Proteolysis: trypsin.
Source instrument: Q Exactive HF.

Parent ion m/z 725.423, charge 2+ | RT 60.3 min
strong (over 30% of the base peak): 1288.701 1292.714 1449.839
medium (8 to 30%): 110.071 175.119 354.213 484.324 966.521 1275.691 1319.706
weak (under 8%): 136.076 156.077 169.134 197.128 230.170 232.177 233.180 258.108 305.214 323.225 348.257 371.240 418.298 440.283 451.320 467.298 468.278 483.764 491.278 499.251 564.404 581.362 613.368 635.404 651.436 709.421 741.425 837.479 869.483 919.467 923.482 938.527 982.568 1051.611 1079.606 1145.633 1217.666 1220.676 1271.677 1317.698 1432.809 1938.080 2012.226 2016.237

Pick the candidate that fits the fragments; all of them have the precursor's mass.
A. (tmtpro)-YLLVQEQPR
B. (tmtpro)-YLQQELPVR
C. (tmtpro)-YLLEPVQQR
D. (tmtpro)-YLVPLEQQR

B
For the b and y ions, the match counts are 5 for A, 13 for B, 5 for C and 5 for D.

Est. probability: 99%
Assigned peaks: imm Y at 136.08, y1 at 175.12, intact tag at 305.21, y3-NH3 at 354.21, y3 at 371.24, a1 at 440.28, y4-NH3 at 467.30, b1 at 468.28, y4 at 484.32, b2 at 581.36, y5 at 613.37, b3 at 709.42, y6 at 741.43, b4 at 837.48, y7 at 869.48, a5 at 938.53, b5 at 966.52, y8 at 982.57, a6 at 1051.61, b6 at 1079.61, prec at 1449.84